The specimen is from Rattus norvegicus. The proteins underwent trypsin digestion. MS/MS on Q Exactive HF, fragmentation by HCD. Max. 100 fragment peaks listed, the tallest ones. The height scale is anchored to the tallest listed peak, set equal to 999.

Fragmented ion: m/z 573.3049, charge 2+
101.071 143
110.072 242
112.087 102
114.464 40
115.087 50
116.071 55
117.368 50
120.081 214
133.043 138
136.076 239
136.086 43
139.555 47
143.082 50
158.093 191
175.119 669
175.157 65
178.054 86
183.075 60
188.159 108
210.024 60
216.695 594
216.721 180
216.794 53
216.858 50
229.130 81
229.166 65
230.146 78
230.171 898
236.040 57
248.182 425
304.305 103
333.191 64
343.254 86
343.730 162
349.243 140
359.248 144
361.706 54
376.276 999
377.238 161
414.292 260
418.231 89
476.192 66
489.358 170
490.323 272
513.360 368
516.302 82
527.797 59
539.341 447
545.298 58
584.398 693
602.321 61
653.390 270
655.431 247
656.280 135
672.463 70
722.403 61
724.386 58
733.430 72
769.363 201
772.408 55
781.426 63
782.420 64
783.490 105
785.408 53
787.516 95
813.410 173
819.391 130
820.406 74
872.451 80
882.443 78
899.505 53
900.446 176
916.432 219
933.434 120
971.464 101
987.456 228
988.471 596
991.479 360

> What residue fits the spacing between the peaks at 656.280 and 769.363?
The observed gap, 113.083, agrees with the residue mass of leucine or isoleucine (L/I), 113.084.

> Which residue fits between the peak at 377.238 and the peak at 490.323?
The spacing comes out at 113.085. That corresponds to leucine or isoleucine (L/I), residue mass 113.084.

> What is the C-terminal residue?
That is arginine (R).

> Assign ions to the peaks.
112.087 R-NH3 immonium, 120.081 F immonium, 133.043 C(cam) immonium, 136.076 Y immonium, 158.093 y1-NH3, 175.119 y1, 229.130 y2-NH3, 230.171 whole tag, 333.191 y3, 349.243 a1, 377.238 b1, 476.192 y4-NH3, 490.323 b2, 653.390 b3, 656.280 y5, 769.363 y6, 813.410 b4, 872.451 a5, 882.443 b5-H2O, 900.446 b5

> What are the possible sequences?
(tmt)-FLYC(cam)SAR, probability 99%

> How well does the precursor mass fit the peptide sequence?
A theoretical m/z of 573.3024 puts the error at +4.4 ppm.

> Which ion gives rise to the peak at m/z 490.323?
At m/z 490.323: b2, corresponding to the first 2 residues (FL), charge 1+.